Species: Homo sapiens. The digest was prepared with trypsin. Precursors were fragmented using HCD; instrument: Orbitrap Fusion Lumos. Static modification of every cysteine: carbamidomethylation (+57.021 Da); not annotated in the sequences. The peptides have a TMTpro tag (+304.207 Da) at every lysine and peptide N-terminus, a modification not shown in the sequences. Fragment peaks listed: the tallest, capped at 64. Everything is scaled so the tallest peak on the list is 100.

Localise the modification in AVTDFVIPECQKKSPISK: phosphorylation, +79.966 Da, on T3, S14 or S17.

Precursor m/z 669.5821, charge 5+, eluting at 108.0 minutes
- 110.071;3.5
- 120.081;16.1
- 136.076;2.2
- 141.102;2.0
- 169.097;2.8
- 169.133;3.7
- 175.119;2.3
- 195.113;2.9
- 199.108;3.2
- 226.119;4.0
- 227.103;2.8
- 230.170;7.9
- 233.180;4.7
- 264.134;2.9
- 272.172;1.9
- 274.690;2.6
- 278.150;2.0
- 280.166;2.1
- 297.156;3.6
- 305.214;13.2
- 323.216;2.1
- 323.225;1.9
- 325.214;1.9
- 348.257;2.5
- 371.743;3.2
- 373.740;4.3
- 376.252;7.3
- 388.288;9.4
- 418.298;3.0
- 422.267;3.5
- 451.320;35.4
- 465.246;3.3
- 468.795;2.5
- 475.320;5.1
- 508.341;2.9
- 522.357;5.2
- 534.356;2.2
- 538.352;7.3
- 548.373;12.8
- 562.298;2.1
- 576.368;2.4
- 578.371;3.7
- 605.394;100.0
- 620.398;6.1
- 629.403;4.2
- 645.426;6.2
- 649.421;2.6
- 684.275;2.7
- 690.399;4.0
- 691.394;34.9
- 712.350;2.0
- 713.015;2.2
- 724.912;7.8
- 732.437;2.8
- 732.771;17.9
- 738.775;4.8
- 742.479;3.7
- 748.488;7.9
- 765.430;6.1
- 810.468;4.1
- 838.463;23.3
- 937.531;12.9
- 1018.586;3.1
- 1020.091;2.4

When tested against y2+ at 538.352 and y4+ at 748.488, the placement at S14 holds and the placement at S17 does not. On the basis of b4+ at 691.394, b5+ at 838.463 and b6+ at 937.531, the site that fits is S14, not T3. Result: site S14, AVTDFVIPECQKKS[Phospho]PISK.

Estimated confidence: near certain, 99%
Ions assigned: imm(F) = 120.081 | whole tag = 305.214 | a1+ = 348.257 | b1+ = 376.252 | y1+ = 451.320 | b2+ = 475.320 | y2+ = 538.352 | a3+ = 548.373 | b3+ = 576.368 | b4+ = 691.394 | y4+ = 748.488 | y11+++ = 765.430 | b13+++ = 810.468 | b5+ = 838.463 | b6+ = 937.531